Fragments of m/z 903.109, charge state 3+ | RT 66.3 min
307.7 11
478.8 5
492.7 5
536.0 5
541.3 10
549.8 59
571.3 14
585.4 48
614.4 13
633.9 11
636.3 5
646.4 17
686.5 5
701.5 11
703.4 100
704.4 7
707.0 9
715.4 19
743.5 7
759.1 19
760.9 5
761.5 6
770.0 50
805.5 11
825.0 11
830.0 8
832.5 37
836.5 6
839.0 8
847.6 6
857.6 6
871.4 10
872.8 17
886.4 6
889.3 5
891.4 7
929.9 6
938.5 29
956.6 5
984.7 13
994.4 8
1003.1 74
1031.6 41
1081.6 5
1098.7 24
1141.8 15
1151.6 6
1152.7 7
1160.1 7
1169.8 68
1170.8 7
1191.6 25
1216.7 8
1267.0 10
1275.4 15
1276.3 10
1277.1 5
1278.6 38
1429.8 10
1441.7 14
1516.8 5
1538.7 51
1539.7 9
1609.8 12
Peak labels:
307.7,b3++
549.8,b7++
585.4,b8++
614.4,b3
633.9,b9++
646.4,y5
686.5,y6-NH3
703.4,y6
704.4,y6 isotope
715.4,b10++
743.5,b4
759.1,b11++
760.9,y13-H2O++
770.0,y13++
805.5,y14++
830.0,b12-H2O++
832.5,y7
839.0,b12++
871.4,b5
886.4,y8-NH3
938.5,b14++
956.6,a6
984.7,b6
1003.1,b15++
1031.6,y9
1081.6,b7-NH3
1098.7,b7
1141.8,a8
1152.7,b8-NH3
1160.1,b18++
1169.8,b8
1170.8,b8 isotope
1191.6,y10
1216.7,b19++
1278.6,y11
1429.8,b10
1441.7,y12
1516.8,b11
1538.7,y13
1539.7,y13 isotope
1609.8,y14
Candidate peptides:
1. (tmt)-LRDEQLNAPYSC(cam)QAEGPC(cam)LTR: 99%
PTMs: a TMT 6/10/11-plex tag on the N-terminus, carbamidomethylation on C12 and carbamidomethylation on C18; Elemental formula: C110[13C]4H184N33[15N]O38S2; Explained intensity: 83%; Backbone bonds with an ion: 15 of 20; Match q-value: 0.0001; Source protein: Threonine--tRNA ligase 2, cytoplasmic (TARS3, A2RTX5); Protein's organism: Homo sapiens; Measured neutral mass: 2706.305 Da; Residues the ladder does not order: L1-D3, Q13-A14, P17-C18, T20-R21

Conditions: The sample was prepared from Homo sapiens. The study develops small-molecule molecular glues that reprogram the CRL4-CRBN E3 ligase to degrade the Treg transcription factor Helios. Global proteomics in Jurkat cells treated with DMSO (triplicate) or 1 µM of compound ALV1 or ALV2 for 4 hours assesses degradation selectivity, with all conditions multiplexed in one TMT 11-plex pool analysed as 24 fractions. Conditions of this sample: run type: fraction series; strain: Jurkat; material: cells; health: T-cell acute lymphoblastic leukemia cell line; time: 4 hours; tmt channels: vehicle (DMSO) x3, ALV1 1 µM, ALV2 1 µM; fraction: 11. Proteolytic enzyme: trypsin. Fragmentation: CID; instrument: Orbitrap Fusion Lumos. MS2 resolution: low (0.5 m/z tolerance).